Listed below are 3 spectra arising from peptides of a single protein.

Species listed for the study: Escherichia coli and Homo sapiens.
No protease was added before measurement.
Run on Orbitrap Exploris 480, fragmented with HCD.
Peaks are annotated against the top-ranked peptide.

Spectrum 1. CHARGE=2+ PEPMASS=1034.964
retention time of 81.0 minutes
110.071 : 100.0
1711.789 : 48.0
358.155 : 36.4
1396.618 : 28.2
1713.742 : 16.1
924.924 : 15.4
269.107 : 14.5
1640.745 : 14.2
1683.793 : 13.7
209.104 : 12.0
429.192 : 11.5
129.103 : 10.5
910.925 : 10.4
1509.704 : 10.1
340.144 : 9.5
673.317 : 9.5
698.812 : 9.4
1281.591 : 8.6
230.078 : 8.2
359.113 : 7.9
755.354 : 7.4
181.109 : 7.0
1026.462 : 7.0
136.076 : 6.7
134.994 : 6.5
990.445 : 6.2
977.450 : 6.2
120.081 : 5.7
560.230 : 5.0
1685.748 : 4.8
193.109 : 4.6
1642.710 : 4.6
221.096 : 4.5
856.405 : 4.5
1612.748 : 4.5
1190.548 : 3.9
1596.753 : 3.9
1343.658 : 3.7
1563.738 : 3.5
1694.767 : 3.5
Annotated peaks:
221.096  y2
358.155  y3
429.192  y4
560.230  y5
673.317  y6
1343.658  y12
1563.738  y14
977.450  y17 2+
230.078  b2
1281.591  b11
1396.618  b12
698.812  b12 2+
1509.704  b13
755.354  b13 2+
1640.745  b14
1711.789  b15
924.924  b16 2+
990.445  b17 2+
340.144  y3-H2O
1694.767  b15-NH3
1612.748  a14
1683.793  a15
1026.462  prec-NH3 2+
181.109  int AH-CO
209.104  int AH
269.107  int HM
110.071  imm. H
120.081  imm. F
136.076  imm. Y
Best match: DNEFGYSNRVVDLMAHMA
Confidence in the match: secure, 99%

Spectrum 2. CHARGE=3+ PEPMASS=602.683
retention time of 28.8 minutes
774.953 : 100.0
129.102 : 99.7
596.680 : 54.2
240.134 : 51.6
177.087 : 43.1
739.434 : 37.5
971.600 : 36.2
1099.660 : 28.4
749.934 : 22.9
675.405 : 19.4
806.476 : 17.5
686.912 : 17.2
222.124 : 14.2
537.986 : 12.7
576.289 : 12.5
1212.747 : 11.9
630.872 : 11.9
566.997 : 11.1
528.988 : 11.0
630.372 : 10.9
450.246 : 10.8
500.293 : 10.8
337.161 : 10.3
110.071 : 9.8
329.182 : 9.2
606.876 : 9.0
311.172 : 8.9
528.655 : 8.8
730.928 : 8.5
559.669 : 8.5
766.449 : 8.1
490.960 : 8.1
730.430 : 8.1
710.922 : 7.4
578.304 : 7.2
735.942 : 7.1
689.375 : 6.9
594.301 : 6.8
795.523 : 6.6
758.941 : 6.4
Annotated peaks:
177.087  y2
971.600  y10
1099.660  y11
1212.747  y12
606.876  y12 2+
675.405  y13 2+
710.922  y14 2+
739.434  y15 2+
774.953  y16 2+
559.669  y17 3+
329.182  b3
594.301  b6
758.941  b15 2+
730.430  y15-H2O 2+
730.928  y15-NH3 2+
240.134  b2-H2O
311.172  b3-H2O
576.289  b6-H2O
689.375  b7-H2O
749.934  b15-H2O 2+
806.476  b16-H2O 2+
596.680  prec-H2O 3+
337.161  int AGAH
450.246  int AHLQ
110.071  imm. H
Best match: EKAGAHLQGGAKRVIISA
Confidence in the match: secure, 99%

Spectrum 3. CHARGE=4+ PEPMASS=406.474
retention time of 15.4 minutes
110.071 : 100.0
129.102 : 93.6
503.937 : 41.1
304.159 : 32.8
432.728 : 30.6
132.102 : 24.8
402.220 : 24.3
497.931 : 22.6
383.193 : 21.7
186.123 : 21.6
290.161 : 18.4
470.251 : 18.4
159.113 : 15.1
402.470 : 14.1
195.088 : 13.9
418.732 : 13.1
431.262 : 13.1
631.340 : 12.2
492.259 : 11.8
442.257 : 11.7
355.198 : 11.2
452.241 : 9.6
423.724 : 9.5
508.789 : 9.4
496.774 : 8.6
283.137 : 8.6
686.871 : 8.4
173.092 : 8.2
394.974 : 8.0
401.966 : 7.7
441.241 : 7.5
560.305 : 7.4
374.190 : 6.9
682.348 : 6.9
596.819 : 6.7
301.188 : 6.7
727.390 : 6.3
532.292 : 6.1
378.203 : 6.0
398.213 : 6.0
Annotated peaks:
132.102  y1
159.113  y3 2+
431.262  y4
560.305  y5
631.340  y6
508.789  y10 2+
195.088  b2
470.251  b4
304.159  b5 2+
383.193  b7 2+
432.728  b8 2+
496.774  b9 2+
532.292  b10 2+
355.198  b10 3+
596.819  b11 2+
398.213  b11 3+
682.348  b13 2+
497.931  b14 3+
452.241  b4-H2O
374.190  b7-H2O 2+
423.724  b8-H2O 2+
442.257  a4
402.220  prec-NH3 4+
186.123  int GK
110.071  imm. H
402.470  prec-NH3 4+ M+1
Best match: HGKFHGTVKAENGKL
Confidence in the match: secure, 99%

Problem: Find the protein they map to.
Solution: Glyceraldehyde-3-phosphate dehydrogenase (GAPDH, P04406, Homo sapiens).

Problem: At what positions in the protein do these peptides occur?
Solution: HGKFHGTVKAENGKL (53-67), EKAGAHLQGGAKRVIISA (106-123), DNEFGYSNRVVDLMAHMA (315-332).

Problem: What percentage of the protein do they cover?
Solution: 51 of the 335 residues, or 15%.